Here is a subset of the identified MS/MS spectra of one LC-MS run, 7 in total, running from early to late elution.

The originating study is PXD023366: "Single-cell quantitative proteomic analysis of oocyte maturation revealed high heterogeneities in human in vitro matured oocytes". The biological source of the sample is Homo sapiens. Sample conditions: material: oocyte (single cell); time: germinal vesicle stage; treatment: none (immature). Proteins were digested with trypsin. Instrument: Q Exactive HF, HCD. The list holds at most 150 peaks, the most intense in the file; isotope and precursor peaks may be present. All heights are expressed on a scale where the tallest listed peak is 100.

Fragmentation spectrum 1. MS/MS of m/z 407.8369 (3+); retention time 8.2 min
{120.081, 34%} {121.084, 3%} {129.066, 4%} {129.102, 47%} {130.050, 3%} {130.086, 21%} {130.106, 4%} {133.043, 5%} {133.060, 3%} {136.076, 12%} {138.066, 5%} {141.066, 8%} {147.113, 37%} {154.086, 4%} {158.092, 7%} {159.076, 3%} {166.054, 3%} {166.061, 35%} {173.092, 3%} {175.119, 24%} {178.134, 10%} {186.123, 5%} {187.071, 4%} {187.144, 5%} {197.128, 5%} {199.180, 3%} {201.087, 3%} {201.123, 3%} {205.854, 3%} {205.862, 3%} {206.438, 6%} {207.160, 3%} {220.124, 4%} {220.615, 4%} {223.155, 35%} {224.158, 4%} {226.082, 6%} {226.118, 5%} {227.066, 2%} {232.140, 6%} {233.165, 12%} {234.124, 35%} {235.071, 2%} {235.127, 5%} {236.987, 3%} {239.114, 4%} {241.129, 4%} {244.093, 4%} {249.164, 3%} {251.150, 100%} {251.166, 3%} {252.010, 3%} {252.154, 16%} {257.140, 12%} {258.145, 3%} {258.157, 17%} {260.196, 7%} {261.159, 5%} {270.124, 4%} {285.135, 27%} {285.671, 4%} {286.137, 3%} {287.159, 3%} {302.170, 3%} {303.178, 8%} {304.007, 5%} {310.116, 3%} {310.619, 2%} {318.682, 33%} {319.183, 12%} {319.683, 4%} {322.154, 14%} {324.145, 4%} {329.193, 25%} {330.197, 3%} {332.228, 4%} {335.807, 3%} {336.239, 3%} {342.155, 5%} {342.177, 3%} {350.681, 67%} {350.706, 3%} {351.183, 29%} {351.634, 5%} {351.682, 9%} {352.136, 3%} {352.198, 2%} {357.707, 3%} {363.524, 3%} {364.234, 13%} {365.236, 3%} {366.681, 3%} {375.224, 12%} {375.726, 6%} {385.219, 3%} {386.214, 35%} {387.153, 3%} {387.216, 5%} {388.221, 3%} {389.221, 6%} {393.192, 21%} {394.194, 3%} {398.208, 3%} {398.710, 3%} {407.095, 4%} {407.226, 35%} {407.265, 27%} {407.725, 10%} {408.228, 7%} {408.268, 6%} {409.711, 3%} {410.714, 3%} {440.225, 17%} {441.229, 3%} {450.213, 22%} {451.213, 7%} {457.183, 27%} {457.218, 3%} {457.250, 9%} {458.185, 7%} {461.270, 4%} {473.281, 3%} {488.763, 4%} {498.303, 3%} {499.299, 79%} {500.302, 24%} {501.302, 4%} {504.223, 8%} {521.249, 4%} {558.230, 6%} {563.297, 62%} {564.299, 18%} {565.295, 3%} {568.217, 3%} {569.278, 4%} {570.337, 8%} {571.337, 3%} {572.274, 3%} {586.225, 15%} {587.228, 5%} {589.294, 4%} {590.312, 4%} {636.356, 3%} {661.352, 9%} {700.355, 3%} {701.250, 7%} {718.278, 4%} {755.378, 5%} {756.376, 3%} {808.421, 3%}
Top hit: HFGDEDQAM(ox)R
Estimated probability: 0.99
Theoretical neutral mass: 1220.4880 Da | Backbone bonds with an ion: 8 of 9 | Stretches of unproven order: H1-F2
Ions assigned: 175.119 is y1 | 322.154 is y2 | 393.192 is y3 | 521.249 is y4 | 285.135 is b2 | 342.155 is b3 | 457.183 is b4 | 586.225 is b5 | 701.250 is b6 | 158.092 is y1-17 | 258.157 is y2-64 | 329.193 is y3-64 | 457.250 is y4-64 | 504.223 is y4-17 | 324.145 is b3-18 | 568.217 is b5-18 | 257.140 is a2 | 558.230 is a5 | 120.081 is F immonium | 121.084 is F immonium isotope | 258.145 is a2 isotope | 286.137 is b2 isotope | 330.197 is y3-64 isotope | 394.194 is y3 isotope | 458.185 is b4 isotope | 587.228 is b5 isotope
Apparently also in the isolation window: ADDKETC(cam)FAEEGKK/4 at m/z 407.69, with 147.113 is y1 | 187.071 is b2 | 332.228 is y3 | 461.270 is y4 | 590.312 is y5 | 661.352 is y6 | 808.421 is y7

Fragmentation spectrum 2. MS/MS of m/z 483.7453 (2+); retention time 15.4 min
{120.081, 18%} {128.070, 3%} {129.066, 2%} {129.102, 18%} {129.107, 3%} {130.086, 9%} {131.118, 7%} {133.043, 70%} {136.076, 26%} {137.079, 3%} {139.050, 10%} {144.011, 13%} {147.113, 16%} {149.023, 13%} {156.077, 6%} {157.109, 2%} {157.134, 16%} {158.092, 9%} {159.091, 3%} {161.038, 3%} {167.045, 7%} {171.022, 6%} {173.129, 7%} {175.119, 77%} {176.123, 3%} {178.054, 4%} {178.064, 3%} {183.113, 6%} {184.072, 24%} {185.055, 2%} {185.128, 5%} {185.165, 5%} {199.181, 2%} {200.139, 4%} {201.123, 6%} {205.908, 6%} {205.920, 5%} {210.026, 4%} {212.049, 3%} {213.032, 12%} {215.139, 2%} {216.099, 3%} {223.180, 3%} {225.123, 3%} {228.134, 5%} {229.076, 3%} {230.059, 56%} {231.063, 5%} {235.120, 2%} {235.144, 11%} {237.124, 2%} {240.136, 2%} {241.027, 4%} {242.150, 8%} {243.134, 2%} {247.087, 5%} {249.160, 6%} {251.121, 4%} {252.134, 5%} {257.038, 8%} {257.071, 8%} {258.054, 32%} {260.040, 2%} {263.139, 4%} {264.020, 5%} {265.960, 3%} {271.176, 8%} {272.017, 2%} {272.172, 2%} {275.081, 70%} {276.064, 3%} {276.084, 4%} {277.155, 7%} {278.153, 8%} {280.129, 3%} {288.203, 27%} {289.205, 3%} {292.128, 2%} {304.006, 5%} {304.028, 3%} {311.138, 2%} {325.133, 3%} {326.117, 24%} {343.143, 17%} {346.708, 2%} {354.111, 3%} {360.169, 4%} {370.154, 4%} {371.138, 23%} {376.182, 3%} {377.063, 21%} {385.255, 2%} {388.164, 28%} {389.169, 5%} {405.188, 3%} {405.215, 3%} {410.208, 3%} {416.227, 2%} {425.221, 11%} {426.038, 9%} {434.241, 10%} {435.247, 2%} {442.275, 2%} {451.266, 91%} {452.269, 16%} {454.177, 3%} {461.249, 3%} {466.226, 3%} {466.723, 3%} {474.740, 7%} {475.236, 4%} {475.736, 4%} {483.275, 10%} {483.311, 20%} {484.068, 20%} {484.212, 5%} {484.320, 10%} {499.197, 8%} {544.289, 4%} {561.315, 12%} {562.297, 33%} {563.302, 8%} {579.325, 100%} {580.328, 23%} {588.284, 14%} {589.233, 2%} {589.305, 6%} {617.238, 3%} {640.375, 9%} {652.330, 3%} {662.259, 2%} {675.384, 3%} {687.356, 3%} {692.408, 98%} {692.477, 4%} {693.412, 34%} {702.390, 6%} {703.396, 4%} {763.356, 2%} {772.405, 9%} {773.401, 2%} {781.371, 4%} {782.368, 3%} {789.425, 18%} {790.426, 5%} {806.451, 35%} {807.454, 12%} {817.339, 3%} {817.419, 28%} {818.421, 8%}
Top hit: C(cam)NLQYLR
Estimated probability: 0.99
Theoretical neutral mass: 965.4753 Da | Backbone bonds with an ion: 6 of 6 | From protein: NACHT, LRR and PYD domains-containing protein 7 (NLRP7, Q8WX94) | Stretches of unproven order: none
Ions assigned: 175.119 is y1 | 288.203 is y2 | 451.266 is y3 | 579.325 is y4 | 692.408 is y5 | 346.708 is y5^2+ | 806.451 is y6 | 275.081 is b2 | 388.164 is b3 | 157.109 is y1-18 | 158.092 is y1-17 | 271.176 is y2-17 | 434.241 is y3-17 | 561.315 is y4-18 | 562.297 is y4-17 | 675.384 is y5-17 | 789.425 is y6-17 | 257.071 is b2-18 | 258.054 is b2-17 | 370.154 is b3-18 | 371.138 is b3-17 | 499.197 is b4-17 | 662.259 is b5-17 | 133.043 is a1 | 247.087 is a2 | 360.169 is a3 | 474.740 is precursor-18^2+ | 475.236 is precursor-17^2+ | 200.139 is int. NL-28 | 228.134 is int. NL | 242.150 is int. LQ | 249.160 is int. YL-28 | 277.155 is int. YL | 292.128 is int. QY | 405.215 is int. LQY | 136.076 is Y immonium | 137.079 is Y immonium isotope | 176.123 is y1 isotope | 276.084 is b2 isotope | 289.205 is y2 isotope | 389.169 is b3 isotope | 435.247 is y3-17 isotope | 452.269 is y3 isotope | 475.736 is precursor-17^2+ isotope | 563.302 is y4-17 isotope | 580.328 is y4 isotope | 693.412 is y5 isotope | 790.426 is y6-17 isotope | 807.454 is y6 isotope

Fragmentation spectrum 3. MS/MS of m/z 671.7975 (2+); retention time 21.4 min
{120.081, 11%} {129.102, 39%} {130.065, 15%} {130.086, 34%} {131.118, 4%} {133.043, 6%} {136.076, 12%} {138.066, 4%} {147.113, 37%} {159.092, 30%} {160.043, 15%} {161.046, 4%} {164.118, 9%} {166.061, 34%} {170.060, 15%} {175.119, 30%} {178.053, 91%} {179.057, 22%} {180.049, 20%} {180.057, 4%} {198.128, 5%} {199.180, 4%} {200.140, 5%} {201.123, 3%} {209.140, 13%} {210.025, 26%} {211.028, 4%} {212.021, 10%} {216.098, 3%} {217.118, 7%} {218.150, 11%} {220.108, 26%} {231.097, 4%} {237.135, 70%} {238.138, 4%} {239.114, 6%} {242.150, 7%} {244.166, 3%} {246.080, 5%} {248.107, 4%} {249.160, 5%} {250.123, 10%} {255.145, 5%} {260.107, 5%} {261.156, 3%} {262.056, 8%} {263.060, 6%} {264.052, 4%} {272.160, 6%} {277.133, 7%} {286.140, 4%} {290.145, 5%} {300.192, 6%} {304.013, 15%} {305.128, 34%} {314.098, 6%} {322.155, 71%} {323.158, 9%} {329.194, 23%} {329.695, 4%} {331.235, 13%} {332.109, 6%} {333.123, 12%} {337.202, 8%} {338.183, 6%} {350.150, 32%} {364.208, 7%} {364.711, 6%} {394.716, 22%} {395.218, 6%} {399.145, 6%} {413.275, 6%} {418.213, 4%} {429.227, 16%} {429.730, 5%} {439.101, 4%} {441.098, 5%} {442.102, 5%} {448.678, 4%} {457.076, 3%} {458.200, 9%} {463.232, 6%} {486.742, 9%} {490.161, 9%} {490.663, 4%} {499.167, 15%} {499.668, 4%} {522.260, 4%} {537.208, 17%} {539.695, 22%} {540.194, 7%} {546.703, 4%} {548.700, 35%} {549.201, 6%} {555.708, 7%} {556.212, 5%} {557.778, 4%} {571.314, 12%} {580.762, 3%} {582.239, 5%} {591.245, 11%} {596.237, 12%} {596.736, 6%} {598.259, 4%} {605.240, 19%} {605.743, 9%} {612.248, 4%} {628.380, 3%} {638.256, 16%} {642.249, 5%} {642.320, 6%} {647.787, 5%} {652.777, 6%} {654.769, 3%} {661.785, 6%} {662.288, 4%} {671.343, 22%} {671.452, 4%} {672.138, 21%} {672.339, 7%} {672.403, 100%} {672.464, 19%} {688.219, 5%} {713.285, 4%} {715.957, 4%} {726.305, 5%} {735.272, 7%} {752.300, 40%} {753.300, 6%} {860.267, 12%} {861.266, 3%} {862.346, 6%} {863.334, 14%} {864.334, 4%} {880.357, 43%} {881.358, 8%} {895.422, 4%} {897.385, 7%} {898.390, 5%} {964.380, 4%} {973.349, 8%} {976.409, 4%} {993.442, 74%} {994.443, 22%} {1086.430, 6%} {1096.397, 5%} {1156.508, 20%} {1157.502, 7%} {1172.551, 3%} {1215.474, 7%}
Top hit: WYLQNTSC(cam)DR
Estimated probability: 0.99
Theoretical neutral mass: 1341.5772 Da | Backbone bonds with an ion: 8 of 9 | From protein: Poly(A)-specific ribonuclease PNLDC1 (PNLDC1, Q8NA58) | Stretches of unproven order: S7-C8
Ions assigned: 175.119 is y1 | 290.145 is y2 | 537.208 is y4 | 638.256 is y5 | 752.300 is y6 | 880.357 is y7 | 993.442 is y8 | 1156.508 is y9 | 350.150 is b2 | 463.232 is b3 | 735.272 is y6-17 | 862.346 is y7-18 | 863.334 is y7-17 | 976.409 is y8-17 | 322.155 is a2 | 133.043 is C(cam) immonium | 136.076 is Y immonium | 159.092 is W immonium | 323.158 is a2 isotope | 753.300 is y6 isotope | 864.334 is y7-17 isotope | 881.358 is y7 isotope | 994.443 is y8 isotope | 1157.502 is y9 isotope

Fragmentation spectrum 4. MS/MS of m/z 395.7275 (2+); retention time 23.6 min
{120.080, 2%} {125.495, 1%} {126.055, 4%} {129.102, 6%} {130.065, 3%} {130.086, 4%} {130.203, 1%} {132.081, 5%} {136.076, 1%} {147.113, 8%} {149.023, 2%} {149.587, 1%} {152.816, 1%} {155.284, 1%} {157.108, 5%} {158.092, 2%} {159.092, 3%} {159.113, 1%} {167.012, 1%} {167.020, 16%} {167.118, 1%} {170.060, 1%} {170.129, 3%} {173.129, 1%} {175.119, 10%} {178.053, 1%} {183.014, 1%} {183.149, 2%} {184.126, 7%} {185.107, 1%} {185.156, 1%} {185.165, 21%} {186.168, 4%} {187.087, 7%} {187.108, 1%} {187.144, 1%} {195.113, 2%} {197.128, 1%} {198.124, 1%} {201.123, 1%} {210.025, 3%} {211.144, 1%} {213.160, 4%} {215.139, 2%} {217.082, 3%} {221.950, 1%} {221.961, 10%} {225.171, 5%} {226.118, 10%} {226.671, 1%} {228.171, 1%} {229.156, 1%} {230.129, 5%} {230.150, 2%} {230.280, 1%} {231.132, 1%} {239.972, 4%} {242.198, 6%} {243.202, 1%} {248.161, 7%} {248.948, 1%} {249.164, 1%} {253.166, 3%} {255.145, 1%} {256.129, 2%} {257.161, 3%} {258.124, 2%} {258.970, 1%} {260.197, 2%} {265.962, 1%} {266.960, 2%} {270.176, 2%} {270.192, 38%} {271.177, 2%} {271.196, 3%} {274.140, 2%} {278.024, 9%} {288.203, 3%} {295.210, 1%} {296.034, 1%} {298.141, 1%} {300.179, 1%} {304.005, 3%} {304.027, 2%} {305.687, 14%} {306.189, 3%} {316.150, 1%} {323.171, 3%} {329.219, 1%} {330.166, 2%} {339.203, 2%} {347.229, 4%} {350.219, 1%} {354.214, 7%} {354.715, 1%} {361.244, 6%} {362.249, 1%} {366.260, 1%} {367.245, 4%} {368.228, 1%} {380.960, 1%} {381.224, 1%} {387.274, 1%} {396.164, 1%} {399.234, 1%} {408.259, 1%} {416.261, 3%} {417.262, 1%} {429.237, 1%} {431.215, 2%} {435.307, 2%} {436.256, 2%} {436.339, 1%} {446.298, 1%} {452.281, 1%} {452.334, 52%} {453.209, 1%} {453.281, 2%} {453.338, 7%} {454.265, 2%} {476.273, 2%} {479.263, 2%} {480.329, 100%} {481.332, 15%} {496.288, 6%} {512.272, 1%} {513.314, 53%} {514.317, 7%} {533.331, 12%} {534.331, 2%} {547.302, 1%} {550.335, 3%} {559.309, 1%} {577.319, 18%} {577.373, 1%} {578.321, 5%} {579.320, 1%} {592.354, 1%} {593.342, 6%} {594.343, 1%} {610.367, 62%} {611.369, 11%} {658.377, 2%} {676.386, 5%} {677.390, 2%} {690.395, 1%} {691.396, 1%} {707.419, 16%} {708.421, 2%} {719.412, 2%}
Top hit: AWSVSLK
Estimated probability: 0.90
Theoretical neutral mass: 789.4385 Da | Backbone bonds with an ion: 6 of 6 | From protein: NACHT, LRR and PYD domains-containing protein 14 (NLRP14, Q86W24) | Stretches of unproven order: none
Ions assigned: 147.113 is y1 | 260.197 is y2 | 347.229 is y3 | 446.298 is y4 | 533.331 is y5 | 719.412 is y6 | 258.124 is b2 | 129.102 is y1-18 | 130.086 is y1-17 | 329.219 is y3-18 | 215.139 is y4-17^2+ | 230.129 is a2 | 159.092 is W immonium | 231.132 is a2 isotope | 534.331 is y5 isotope
Apparently also in the isolation window: RLPLPPPQIR/3 at m/z 396.25, with 175.119 is y1 | 270.192 is b2 | 288.203 is y2 | 367.245 is b3 | 416.261 is y3 | 480.329 is b4 | 513.314 is y4 | 610.367 is y5 | 707.419 is y6

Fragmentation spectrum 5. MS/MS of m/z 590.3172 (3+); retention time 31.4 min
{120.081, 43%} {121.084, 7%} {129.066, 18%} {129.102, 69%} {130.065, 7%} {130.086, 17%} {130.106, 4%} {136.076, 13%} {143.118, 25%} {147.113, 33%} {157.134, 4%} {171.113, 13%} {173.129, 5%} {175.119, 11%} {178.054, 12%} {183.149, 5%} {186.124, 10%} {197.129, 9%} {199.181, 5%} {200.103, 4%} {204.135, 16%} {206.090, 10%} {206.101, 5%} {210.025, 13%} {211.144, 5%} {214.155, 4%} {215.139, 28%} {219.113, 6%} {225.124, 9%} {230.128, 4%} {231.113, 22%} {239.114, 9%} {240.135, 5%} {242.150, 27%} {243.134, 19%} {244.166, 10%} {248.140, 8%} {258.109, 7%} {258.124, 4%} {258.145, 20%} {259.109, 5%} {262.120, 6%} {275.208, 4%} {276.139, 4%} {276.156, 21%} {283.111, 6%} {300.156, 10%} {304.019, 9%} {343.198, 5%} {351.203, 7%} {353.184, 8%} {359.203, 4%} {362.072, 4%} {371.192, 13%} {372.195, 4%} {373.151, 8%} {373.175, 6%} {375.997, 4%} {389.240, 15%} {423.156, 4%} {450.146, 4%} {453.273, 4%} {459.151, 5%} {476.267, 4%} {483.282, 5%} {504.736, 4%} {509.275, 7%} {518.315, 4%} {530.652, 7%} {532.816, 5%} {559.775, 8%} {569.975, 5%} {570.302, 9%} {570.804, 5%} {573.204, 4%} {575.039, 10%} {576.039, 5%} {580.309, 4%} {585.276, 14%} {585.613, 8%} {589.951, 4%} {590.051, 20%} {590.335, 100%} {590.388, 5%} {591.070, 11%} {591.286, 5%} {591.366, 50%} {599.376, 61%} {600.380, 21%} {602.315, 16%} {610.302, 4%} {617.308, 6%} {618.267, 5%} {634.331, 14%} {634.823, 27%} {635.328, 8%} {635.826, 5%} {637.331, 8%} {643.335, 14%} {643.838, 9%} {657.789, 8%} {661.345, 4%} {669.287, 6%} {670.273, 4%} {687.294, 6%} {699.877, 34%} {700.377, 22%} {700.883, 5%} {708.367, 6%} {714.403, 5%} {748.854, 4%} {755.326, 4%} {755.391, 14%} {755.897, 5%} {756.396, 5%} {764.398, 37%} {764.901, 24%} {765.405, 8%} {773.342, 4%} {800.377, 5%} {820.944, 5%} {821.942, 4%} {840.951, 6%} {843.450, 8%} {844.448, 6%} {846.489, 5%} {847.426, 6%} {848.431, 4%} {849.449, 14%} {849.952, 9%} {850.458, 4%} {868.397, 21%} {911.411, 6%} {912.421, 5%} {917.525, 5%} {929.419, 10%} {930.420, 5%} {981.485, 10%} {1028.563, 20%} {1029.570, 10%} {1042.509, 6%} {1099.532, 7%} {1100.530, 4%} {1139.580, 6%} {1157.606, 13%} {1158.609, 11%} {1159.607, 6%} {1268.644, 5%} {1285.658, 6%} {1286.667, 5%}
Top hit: AGIEIQEGKEDPLLEK
Estimated probability: 0.99
Theoretical neutral mass: 1767.9254 Da | Backbone bonds with an ion: 13 of 15 | From protein: Phosphatidylinositol-3,5-bisphosphate 3-phosphatase MTMR3 (MTMR3, Q13615) | Stretches of unproven order: G8-K9, P12-L13
Ions assigned: 147.113 is y1 | 276.156 is y2 | 389.240 is y3 | 599.376 is y5 | 714.403 is y6 | 843.450 is y7 | 1028.563 is y9 | 1157.606 is y10 | 1285.658 is y11 | 643.335 is y11^2+ | 699.877 is y12^2+ | 764.398 is y13^2+ | 820.944 is y14^2+ | 849.449 is y15^2+ | 129.066 is b2 | 242.150 is b3 | 371.192 is b4 | 129.102 is y1-18 | 130.086 is y1-17 | 258.145 is y2-18 | 570.302 is y10-18^2+ | 1268.644 is y11-17 | 634.331 is y11-18^2+ | 634.823 is y11-17^2+ | 755.391 is y13-18^2+ | 353.184 is b4-18 | 214.155 is a3 | 343.198 is a4 | 143.118 is int. GI-28 | 171.113 is int. GI | 183.149 is int. PL-28 | 186.124 is int. GK | 211.144 is int. PL | 215.139 is int. IE-28 | 225.124 is int. IE-18 | 243.134 is int. IE | 258.109 is int. QE | 300.156 is int. GIE | 373.175 is int. KED | 453.273 is int. PLLE | 130.106 is y1-18 isotope | 372.195 is b4 isotope | 570.804 is y10-18^2+ isotope | 600.380 is y5 isotope | 635.328 is y11-17^2+ isotope | 635.826 is y11-17^2+ 2nd isotope | 643.838 is y11^2+ isotope | 700.377 is y12^2+ isotope | 700.883 is y12^2+ 2nd isotope | 755.897 is y13-18^2+ isotope | 756.396 is y13-18^2+ 2nd isotope | 764.901 is y13^2+ isotope | 765.405 is y13^2+ 2nd isotope | 844.448 is y7 isotope | 849.952 is y15^2+ isotope | 850.458 is y15^2+ 2nd isotope | 1029.570 is y9 isotope | 1158.609 is y10 isotope | 1159.607 is y10 2nd isotope | 1286.667 is y11 isotope

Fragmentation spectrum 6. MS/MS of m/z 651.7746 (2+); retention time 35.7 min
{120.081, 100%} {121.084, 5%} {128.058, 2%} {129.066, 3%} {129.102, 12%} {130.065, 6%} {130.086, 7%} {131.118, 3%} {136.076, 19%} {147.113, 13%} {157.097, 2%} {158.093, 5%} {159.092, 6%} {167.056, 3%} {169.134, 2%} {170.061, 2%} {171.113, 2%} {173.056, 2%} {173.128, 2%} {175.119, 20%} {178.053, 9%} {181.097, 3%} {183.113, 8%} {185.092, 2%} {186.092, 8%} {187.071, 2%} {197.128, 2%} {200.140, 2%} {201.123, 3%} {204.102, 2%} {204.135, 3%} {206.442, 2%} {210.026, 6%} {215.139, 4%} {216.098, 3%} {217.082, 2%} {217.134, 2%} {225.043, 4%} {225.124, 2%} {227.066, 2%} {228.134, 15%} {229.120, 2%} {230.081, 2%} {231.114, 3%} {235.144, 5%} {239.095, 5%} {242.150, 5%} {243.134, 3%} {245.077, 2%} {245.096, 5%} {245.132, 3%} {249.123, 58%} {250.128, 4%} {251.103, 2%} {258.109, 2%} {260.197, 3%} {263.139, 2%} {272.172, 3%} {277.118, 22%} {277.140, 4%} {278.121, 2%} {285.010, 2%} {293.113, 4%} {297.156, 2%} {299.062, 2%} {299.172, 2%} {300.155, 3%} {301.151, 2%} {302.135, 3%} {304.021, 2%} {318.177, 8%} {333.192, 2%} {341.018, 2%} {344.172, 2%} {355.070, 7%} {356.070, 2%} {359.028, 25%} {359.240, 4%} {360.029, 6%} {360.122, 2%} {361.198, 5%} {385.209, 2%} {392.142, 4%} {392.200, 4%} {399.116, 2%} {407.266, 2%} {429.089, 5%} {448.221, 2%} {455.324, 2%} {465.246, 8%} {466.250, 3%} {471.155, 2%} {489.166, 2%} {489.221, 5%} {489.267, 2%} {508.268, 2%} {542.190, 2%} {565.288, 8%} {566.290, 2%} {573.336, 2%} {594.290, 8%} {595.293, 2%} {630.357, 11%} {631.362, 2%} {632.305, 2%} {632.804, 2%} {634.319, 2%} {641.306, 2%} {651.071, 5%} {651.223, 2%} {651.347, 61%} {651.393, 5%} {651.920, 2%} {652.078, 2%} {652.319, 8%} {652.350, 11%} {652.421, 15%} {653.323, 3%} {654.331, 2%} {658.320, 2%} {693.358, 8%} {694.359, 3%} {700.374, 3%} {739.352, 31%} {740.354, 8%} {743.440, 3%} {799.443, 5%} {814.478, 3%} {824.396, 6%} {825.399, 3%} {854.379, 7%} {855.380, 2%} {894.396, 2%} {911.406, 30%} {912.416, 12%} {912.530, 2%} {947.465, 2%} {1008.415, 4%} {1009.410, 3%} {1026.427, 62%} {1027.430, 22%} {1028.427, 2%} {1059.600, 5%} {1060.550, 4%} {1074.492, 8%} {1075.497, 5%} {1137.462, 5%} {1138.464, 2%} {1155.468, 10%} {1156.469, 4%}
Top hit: FEDGDSSGFWR
Estimated probability: 0.99
Theoretical neutral mass: 1301.5313 Da | Backbone bonds with an ion: 9 of 10 | From protein: Probable ATP-dependent RNA helicase DDX4 (DDX4, Q9NQI0) | Stretches of unproven order: none
Ions assigned: 175.119 is y1 | 361.198 is y2 | 508.268 is y3 | 565.288 is y4 | 739.352 is y6 | 854.379 is y7 | 911.406 is y8 | 1026.427 is y9 | 1155.468 is y10 | 277.118 is b2 | 392.142 is b3 | 158.093 is y1-17 | 344.172 is y2-17 | 1008.415 is y9-18 | 1137.462 is y10-18 | 249.123 is a2 | 173.056 is int. DG | 217.082 is int. ED-28 | 227.066 is int. ED-18 | 245.077 is int. ED | 120.081 is F immonium | 159.092 is W immonium | 121.084 is F immonium isotope | 250.128 is a2 isotope | 278.121 is b2 isotope | 566.290 is y4 isotope | 740.354 is y6 isotope | 855.380 is y7 isotope | 912.416 is y8 isotope | 1009.410 is y9-18 isotope | 1027.430 is y9 isotope | 1028.427 is y9 2nd isotope | 1138.464 is y10-18 isotope | 1156.469 is y10 isotope
Apparently also in the isolation window: GAVYSMVEFNGK/2 at m/z 651.32, with 129.066 is b2 | 147.113 is y1 | 204.135 is y2 | 228.134 is b3 | 318.177 is y3 | 465.246 is y4 | 594.290 is y5 | 693.358 is y6 | 824.396 is y7 | 1074.492 is y9

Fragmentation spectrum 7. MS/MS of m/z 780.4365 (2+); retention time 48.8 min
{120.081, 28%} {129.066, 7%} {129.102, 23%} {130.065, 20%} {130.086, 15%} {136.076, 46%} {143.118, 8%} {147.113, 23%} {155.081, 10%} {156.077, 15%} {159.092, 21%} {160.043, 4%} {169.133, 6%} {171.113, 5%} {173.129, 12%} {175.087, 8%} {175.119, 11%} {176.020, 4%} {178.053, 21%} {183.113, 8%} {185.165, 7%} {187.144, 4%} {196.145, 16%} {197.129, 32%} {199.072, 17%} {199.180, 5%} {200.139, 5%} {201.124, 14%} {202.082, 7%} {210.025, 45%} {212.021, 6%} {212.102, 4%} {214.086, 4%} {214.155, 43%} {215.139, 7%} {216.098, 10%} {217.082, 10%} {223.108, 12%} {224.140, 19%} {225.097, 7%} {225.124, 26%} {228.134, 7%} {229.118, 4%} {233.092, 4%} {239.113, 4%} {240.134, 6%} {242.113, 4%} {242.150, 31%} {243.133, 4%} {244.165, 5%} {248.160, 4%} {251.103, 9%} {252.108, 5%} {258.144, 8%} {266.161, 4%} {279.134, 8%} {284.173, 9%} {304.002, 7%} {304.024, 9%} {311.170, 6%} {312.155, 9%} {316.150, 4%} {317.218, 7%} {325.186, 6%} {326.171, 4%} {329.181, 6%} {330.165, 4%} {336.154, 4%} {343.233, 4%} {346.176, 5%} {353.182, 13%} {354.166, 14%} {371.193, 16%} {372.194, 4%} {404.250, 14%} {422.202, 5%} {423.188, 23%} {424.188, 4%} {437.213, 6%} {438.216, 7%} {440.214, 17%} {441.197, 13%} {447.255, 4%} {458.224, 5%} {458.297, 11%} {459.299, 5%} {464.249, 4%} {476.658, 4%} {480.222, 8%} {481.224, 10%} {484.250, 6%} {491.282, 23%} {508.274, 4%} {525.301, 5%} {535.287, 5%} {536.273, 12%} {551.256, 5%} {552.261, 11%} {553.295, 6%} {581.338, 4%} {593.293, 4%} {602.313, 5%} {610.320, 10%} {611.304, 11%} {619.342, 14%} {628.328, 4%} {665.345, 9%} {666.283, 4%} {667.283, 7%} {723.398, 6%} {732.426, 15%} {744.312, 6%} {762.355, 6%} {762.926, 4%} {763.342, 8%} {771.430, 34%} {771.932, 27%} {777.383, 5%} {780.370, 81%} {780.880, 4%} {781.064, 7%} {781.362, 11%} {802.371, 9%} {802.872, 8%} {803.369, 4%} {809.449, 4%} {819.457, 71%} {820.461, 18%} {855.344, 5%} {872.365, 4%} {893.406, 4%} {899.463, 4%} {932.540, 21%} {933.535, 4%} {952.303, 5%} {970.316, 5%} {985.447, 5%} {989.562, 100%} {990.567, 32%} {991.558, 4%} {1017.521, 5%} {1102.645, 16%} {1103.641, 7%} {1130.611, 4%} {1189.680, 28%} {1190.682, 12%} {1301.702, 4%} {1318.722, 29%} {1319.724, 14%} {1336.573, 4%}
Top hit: QLESLGISLQSSGIK
Estimated probability: 0.99
Theoretical neutral mass: 1558.8566 Da | Backbone bonds with an ion: 12 of 14 | From protein: Kinesin-like protein KIF13B (KIF13B, Q9NQT8) | Stretches of unproven order: Q1-L2, G13-I14
Ions assigned: 147.113 is y1 | 317.218 is y3 | 404.250 is y4 | 491.282 is y5 | 619.342 is y6 | 732.426 is y7 | 819.457 is y8 | 932.540 is y9 | 989.562 is y10 | 1102.645 is y11 | 1189.680 is y12 | 1318.722 is y13 | 242.150 is b2 | 371.193 is b3 | 458.224 is b4 | 628.328 is b6 | 129.102 is y1-18 | 130.086 is y1-17 | 602.313 is y6-17 | 1301.702 is y13-17 | 224.140 is b2-18 | 225.124 is b2-17 | 353.182 is b3-18 | 354.166 is b3-17 | 440.214 is b4-18 | 441.197 is b4-17 | 553.295 is b5-18 | 610.320 is b6-18 | 611.304 is b6-17 | 723.398 is b7-18 | 214.155 is a2 | 771.430 is precursor-18^2+ | 143.118 is int. LG-28 | 171.113 is int. LG | 173.129 is int. SL-28 | 183.113 is int. SL-18 | 199.072 is int. ES-18 | 201.124 is int. SL | 215.139 is int. LE-28 | 216.098 is int. QS | 217.082 is int. ES | 240.134 is int. SLG-18 | 243.133 is int. LE | 258.144 is int. SLG | 311.170 is int. SLQ-18 | 312.155 is int. LES-18 | 329.181 is int. SLQ | 330.165 is int. LES | 372.194 is b3 isotope | 771.932 is precursor-18^2+ isotope | 820.461 is y8 isotope | 990.567 is y10 isotope | 1103.641 is y11 isotope | 1190.682 is y12 isotope | 1319.724 is y13 isotope